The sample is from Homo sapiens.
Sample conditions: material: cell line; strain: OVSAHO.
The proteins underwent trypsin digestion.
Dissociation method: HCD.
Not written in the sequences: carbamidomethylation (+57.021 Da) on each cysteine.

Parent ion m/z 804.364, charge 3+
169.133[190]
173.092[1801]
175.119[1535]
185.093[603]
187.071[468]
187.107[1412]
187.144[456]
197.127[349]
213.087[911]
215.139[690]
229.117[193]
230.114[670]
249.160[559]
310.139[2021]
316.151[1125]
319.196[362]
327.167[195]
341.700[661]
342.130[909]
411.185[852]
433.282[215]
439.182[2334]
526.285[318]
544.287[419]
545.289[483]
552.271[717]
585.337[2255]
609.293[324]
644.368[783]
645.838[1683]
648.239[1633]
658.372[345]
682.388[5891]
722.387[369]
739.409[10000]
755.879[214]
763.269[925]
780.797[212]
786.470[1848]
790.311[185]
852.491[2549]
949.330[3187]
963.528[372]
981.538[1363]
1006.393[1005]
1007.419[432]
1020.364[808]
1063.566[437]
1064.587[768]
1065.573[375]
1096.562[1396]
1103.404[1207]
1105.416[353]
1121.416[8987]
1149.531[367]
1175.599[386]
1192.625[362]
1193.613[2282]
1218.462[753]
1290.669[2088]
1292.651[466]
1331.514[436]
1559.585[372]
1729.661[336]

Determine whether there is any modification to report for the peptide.
No, nothing to report.

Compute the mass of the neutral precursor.
(m/z − 1.00728) × 3 = 2410.070 Da.

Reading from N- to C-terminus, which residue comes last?
Arginine [R].

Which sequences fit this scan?
- TAGEDCRSEDPPDELGPPLAER, 0.99

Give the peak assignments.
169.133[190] unknown
173.092[1801] b2
175.119[1535] y1
185.093[603] internal DP-CO
187.071[468] internal GE
187.107[1412] unknown
187.144[456] unknown
197.127[349] unknown
213.087[911] internal DP
215.139[690] unknown
229.117[193] unknown
230.114[670] b3
249.160[559] unknown
310.139[2021] internal DPP
316.151[1125] unknown
319.196[362] unknown
327.167[195] unknown
341.700[661] y6++
342.130[909] internal EDP
411.185[852] unknown
433.282[215] unknown
439.182[2334] b8++
526.285[318] unknown
544.287[419] unknown
545.289[483] unknown
552.271[717] unknown
585.337[2255] y5
609.293[324] unknown
644.368[783] unknown
645.838[1683] y12++
648.239[1633] unknown
658.372[345] unknown
682.388[5891] y6
722.387[369] y7-NH3
739.409[10000] y7
755.879[214] unknown
763.269[925] unknown
780.797[212] unknown
786.470[1848] unknown
790.311[185] b7
852.491[2549] y8
949.330[3187] unknown
963.528[372] y9-H2O
981.538[1363] y9
1006.393[1005] b9
1007.419[432] unknown
1020.364[808] unknown
1063.566[437] unknown
1064.587[768] unknown
1065.573[375] unknown
1096.562[1396] y10
1103.404[1207] b10-H2O
1105.416[353] unknown
1121.416[8987] b10
1149.531[367] unknown
1175.599[386] y11-H2O
1192.625[362] unknown
1193.613[2282] y11
1218.462[753] b11
1290.669[2088] y12
1292.651[466] unknown
1331.514[436] unknown
1559.585[372] b14
1729.661[336] unknown

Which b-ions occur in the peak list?
b2, b3, b7, b8, b9, b10, b11 and b14.

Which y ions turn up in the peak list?
y1, y5, y6, y7, y8, y9, y10, y11 and y12.

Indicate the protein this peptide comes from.
GrpE protein homolog 2, mitochondrial (GRPEL2, Q8TAA5), residues 39 to 60.

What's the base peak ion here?
The ion observed at m/z 739.409 is y7. It represents the last 7 residues (GPPLAER), charge 1+.